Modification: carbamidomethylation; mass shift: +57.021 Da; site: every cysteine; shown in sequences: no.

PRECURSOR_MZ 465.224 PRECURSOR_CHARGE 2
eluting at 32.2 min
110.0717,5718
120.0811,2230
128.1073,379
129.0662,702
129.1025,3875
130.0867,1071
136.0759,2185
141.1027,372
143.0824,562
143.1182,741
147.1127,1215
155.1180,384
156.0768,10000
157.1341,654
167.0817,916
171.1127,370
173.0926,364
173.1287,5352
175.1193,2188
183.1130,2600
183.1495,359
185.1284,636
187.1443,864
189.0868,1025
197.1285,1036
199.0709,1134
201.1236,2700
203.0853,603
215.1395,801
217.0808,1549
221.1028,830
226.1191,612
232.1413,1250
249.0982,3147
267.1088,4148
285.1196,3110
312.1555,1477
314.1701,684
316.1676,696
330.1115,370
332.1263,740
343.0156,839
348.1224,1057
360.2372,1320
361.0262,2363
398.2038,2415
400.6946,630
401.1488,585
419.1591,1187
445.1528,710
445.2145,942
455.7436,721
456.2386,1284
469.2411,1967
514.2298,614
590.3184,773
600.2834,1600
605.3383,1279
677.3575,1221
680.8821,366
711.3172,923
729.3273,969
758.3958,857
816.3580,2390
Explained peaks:
156.0768,y1
285.1196,y2
398.2038,y3
469.2411,y4
600.2834,y5
729.3273,y6
816.3580,y7
201.1236,b2
267.1088,y2-H2O
226.1191,y4-H2O²⁺
711.3172,y6-H2O
183.1130,b2-H2O
312.1555,b3-H2O
514.2298,b5-H2O
173.1287,a2
157.1341,AL-CO internal
185.1284,AL internal
189.0868,SE-CO internal
199.0709,SE-H2O internal
203.0853,MA internal
217.0808,SE internal
314.1701,ALE internal
316.1676,MAL internal
330.1115,SEM-H2O internal
332.1263,EMA internal
348.1224,SEM internal
419.1591,SEMA internal
445.2145,EMAL internal
110.0717,immonium H
Hits: {"ISEMALEH": "99%"}
PTMs: none | Elemental formula: C39H64N10O14S | Calculated monoisotopic mass: 928.4324 Da | Explained intensity: 60% | Precursor neutral mass: 928.433 Da | Stretches of unproven order: none

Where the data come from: Organism(s): Homo sapiens. The method of fragmentation was HCD.